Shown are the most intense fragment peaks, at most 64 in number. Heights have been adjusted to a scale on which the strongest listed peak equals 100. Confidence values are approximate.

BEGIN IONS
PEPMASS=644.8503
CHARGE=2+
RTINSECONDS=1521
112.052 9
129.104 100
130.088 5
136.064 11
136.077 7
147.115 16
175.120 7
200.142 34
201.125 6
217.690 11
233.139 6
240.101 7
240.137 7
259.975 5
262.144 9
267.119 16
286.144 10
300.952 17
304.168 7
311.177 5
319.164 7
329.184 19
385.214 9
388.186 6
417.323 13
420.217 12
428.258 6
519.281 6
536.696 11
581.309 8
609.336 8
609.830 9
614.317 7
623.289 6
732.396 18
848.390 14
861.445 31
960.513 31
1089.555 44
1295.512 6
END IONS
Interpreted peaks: y1 = 147.115 | y2 = 262.144 | y3 = 319.164 | y4 = 420.217 | y5 = 519.281 | y7 = 732.396 | y8 = 861.445 | y9 = 960.513 | y10 = 1089.555 | y11++ = 609.336 | b2 = 200.142 | b3 = 329.184 | b4 = 428.258 | b6 = 614.317 | y1-H2O = 129.104 | y1-NH3 = 130.088 | b3-H2O = 311.177 | internal VT = 201.125 | internal VEG = 286.144
Peptide call: AKEVEGK(+27.99)VTGDK
Chance of being right: 85%
Other candidates: n/a
PTMs: formylation on K7
Monoisotopic mass: 1287.6670 Da
Precursor error: +14.7 ppm
Precursor neutral mass: 1287.686 Da
Order not shown by the fragments: none

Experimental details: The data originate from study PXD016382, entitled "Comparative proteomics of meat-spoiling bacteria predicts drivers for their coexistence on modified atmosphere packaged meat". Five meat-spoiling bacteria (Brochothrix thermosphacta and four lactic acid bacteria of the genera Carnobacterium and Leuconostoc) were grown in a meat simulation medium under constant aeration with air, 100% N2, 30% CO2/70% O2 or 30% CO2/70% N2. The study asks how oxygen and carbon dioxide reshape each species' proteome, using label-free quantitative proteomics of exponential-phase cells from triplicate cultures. Sample details: material: bacterial cells; medium: meat simulation medium; time: exponential growth phase. Cleaved with trypsin. Instrument: Q Exactive HF-X; fragmentation: HCD.